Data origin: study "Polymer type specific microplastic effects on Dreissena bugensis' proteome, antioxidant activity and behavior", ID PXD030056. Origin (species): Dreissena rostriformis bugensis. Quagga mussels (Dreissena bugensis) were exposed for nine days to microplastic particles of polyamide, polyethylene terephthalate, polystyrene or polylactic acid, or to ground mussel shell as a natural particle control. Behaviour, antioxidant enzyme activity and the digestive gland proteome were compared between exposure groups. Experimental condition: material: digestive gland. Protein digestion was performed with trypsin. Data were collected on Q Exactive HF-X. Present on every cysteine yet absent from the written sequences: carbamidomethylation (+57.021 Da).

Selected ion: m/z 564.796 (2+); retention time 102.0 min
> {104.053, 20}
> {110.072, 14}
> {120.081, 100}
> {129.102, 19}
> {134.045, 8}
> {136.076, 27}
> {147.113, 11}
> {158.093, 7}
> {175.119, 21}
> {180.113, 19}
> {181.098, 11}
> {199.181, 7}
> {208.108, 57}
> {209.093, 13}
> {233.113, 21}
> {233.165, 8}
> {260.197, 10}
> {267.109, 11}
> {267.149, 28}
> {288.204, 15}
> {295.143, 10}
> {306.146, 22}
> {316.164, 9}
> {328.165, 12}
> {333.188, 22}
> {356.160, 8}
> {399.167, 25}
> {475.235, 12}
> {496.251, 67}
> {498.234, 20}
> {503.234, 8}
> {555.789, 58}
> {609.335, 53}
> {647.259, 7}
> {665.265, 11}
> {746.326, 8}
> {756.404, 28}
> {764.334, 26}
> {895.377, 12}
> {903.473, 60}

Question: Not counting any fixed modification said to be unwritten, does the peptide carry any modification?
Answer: No reportable modification.

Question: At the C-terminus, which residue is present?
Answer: R, that is, arginine.

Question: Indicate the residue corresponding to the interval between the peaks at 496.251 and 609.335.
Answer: The gap amounts to 113.084; the matching residue is leucine or isoleucine (L/I) at residue mass 113.084.

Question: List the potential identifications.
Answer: QPFFLYTGR [confident, 99%]

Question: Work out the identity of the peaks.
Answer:
120.081 → imm F
496.251 → y4
903.473 → y7
555.789 → precursor-18^2
208.108 → b2-18
609.335 → y5
756.404 → y6
267.149 → FF-28 internal
136.076 → imm Y
333.188 → y3
175.119 → y1
209.093 → b2-17
295.143 → FF internal
316.164 → y3-17
503.234 → b4-17
356.160 → b3-17
158.093 → y1-17